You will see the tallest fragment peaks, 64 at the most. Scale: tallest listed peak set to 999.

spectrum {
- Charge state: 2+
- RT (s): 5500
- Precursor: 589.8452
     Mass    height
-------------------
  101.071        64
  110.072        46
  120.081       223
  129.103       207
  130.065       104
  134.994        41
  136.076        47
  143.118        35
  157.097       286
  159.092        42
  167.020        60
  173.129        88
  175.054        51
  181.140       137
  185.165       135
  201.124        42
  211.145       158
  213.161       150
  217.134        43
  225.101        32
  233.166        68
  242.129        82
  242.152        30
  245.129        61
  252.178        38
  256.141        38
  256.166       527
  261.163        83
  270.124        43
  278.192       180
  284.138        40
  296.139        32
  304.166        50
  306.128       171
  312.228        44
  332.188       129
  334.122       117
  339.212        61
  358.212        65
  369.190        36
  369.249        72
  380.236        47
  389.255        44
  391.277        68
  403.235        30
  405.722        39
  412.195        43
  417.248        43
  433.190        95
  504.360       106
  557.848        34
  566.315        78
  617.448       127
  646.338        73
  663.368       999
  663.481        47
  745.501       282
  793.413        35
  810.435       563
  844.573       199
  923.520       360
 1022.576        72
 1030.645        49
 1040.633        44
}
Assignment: GVVLFPWQAR[Label:13C(6)] (firm)
Modified residues: a heavy SILAC label on R10
Chemical formula: C51[13C]6H85N15O12
Theoretical neutral mass: 1177.6703 Da
Precursor error: +4.7 ppm
Matched intensity: 61%
Bond coverage: 8 of 9
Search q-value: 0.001
Source protein: Polymerase delta-interacting protein 2 (POLDIP2, Q9Y2S7)
Location: 92-101
Protein's organism: Homo sapiens
Observed mass: 1177.676 Da
Assigned peaks: 663.368 is y5 | 810.435 is y6 | 256.166 is b3 | 923.520 is y7 | 157.097 is b2 | 120.081 is F immonium | 129.103 is a2 | 213.161 is internal VL | 181.140 is y1 | 185.165 is internal VL-CO | 332.188 is y5++ | 566.315 is y4 | 646.338 is y5-NH3 | 369.249 is b4 | 358.212 is internal LFP | 101.071 is Q immonium | 245.129 is internal FP | 380.236 is y3 | 312.228 is internal VVL | 217.134 is internal FP-CO | 412.195 is internal PWQ | 159.092 is W immonium | 284.138 is internal PW | 405.722 is y6++ | 252.178 is y2 | 793.413 is y6-NH3

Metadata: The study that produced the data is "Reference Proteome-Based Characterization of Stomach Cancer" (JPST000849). Sample source (organism): Homo sapiens. Experimental condition: strain: SNU-1; material: cells; health: stomach cancer; fraction: fraction 7. Digest: trypsin. Instrument and fragmentation method: Q Exactive, HCD.